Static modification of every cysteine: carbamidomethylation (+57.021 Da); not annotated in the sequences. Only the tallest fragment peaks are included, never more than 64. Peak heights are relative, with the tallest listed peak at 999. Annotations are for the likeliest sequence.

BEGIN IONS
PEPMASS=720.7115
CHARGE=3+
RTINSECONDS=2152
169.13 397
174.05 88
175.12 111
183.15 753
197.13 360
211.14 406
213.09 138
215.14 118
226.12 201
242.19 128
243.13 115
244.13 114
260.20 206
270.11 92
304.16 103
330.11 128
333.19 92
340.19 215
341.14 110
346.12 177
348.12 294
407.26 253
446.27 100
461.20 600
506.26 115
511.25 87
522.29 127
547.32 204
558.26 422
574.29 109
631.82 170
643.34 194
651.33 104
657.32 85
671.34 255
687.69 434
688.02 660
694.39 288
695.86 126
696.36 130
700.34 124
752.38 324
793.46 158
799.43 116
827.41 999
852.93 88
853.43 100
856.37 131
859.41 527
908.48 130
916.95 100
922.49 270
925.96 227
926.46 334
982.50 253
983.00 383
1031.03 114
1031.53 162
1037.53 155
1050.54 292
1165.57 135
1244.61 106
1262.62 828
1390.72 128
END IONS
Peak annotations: y2 +IK at 260.20 | y3 +F at 407.26 | y4 +D at 522.29 | y5 +E at 651.33 | y6 +T at 752.38 | y8 +GL at 922.49 | y10 +GA at 1050.54 | y11 +D at 1165.57 | y12 +P at 1262.62 | y12++ at 631.82 | y13 +K at 1390.72 | y13++ at 695.86 | y16++ +EW(diox)I at 925.96 | y17++ +L at 982.50 | y18++ +P at 1031.03 | y18+++ at 687.69 | b2 +VP at 197.13 | b5 +LEW(diox) at 657.32 | y2-H2O at 242.19 | y11-H2O++ at 574.29 | y12-H2O at 1244.61 | y15-NH3++ at 852.93 | y16-H2O++ at 916.95 | b13-NH3++ at 696.36 | a2 at 169.13 | internal-PDG at 270.11 | internal-PLE at 340.19 | internal-PDGA at 341.14 | internal-TED at 346.12 | internal-LEW(diox) at 461.20 | internal-PDGAGL at 511.25 | internal-PLEW(diox) at 558.26 | internal-PLEW(diox)I at 671.34 | internal-PLEW(diox)IK at 799.43 | y18+++ 13C at 688.02 | y15-NH3++ 13C at 853.43 | y16++ 13C at 926.46 | y17++ 13C at 983.00 | y18++ 13C at 1031.53
Peptide: VPLEW(diox)IKPDGAGLTEDFIK
ID confidence: 85%
Lower-ranked matches: nothing close
Mods: dioxidation on W5 | Chemical formula: C100H154N22O31 | Matched intensity: 61% | Bond coverage: 14 of 18 | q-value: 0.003 | Measured neutral mass: 2159.113 Da

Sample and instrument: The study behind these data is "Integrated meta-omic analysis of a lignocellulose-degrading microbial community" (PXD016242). Sample conditions: organism: SEM1b microbial consortium (Ruminiclostridium thermocellum, Coprothermobacter proteolyticus, Methanothermobacter thermautotrophicus and others); material: cells from culture; medium: spruce cellulose medium; time: 18 h. The digest was prepared with trypsin. Tandem mass spectra were obtained on Q Exactive by means of HCD fragmentation.